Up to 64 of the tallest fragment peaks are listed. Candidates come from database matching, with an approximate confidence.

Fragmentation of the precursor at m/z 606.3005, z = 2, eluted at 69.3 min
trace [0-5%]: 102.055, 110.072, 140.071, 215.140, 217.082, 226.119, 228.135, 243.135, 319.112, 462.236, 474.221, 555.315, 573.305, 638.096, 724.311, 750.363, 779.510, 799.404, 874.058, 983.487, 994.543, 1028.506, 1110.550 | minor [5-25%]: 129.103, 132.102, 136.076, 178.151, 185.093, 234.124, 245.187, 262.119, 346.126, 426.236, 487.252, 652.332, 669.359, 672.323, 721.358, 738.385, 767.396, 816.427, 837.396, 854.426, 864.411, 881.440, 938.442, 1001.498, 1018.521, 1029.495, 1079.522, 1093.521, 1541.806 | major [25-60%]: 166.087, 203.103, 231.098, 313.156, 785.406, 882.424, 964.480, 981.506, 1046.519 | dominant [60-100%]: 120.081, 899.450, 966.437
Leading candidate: TEDKPTLNFF
Reliability: very high, 99%
PTMs: none
Monoisotopic mass: 1210.5870 Da
Precursor error: -0.5 ppm
Matched intensity: 68%
Bond coverage: 8 of 9
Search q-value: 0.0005
From protein: Focal adhesion kinase 1 (PTK2, Q05397)
Taxon: Homo sapiens
Residues whose order the peaks leave open: P5-T6
Fragment annotation: y1 (166.087), y2 (313.156), y6 (738.385), y8 (981.506), y9 (1110.550), b2 (231.098), b3 (346.126), b4 (474.221), b6 (672.323), b7 (785.406), b8 (899.450), b9 (1046.519), y6-17 (721.358), y8-17 (964.480), y9-17 (1093.521), b7-18 (767.396), b8-18 (881.440), b8-17 (882.424), b9-18 (1028.506), b9-17 (1029.495), a2 (203.103), a9 (1018.521), TL internal (215.140), LN internal (228.135), NF-28 internal (234.124), NF internal (262.119), PTLN internal (426.236), PTLNF internal (573.305), immonium E (102.055), immonium F (120.081)

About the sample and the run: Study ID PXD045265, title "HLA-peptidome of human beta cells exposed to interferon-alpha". Sample species: Homo sapiens. HLA-I immunoprecipitation with W6/32 antibody, peptides eluted in 10% acetic acid, fractionated by RP-HPLC (odd/even pools), analysed on Ultimate 3000 RSLCnano with Fusion Lumos, C18 column, DDA, label-free. Sample conditions: strain: ECN90 beta-cell line; material: pancreatic beta cells; treatment: interferon-alpha; fraction: even HPLC fractions pool. No protease was used to prepare these peptides.